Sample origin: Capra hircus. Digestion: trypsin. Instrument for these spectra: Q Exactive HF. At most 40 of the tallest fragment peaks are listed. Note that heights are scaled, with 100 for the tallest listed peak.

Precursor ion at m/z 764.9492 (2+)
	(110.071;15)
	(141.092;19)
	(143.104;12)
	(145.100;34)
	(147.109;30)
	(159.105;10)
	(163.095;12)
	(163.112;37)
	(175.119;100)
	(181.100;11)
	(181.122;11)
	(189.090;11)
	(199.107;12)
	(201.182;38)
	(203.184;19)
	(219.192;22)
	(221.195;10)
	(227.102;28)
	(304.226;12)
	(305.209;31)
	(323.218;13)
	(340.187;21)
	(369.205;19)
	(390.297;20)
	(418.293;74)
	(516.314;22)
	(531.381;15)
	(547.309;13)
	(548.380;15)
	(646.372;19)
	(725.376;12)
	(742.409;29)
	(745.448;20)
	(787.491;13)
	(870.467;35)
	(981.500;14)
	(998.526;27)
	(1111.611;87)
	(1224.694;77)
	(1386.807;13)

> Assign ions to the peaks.
y1 +R (175.119), y4 +ILD (516.314), y6 +PE (742.409), y8 +GA (870.467), y9 +Q (998.526), y10 +L (1111.611), b1 +[iTRAQ8plex]-I (418.293), b2 +L (531.381), b5 +QGA (787.491), y6-NH3 (725.376), y9-NH3 (981.500), y10-H2O++ (547.309), internal PE-CO (199.107), internal PE (227.102), internal PEI (340.187)

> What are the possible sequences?
[iTRAQ8plex]-ILQGAPEILDR (confidence 99%)

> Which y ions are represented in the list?
y1, y4, y6, y8, y9 and y10.

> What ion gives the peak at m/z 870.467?
The ion y8 gives the peak at m/z 870.467; it corresponds to the last 8 residues (GAPEILDR), charge 1+.

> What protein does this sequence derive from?
Exopolyphosphatase PRUNE1 (PRUNE1, A0A452E8S9), residues 159 to 169; the same sequence is also encoded elsewhere (other genes: 1).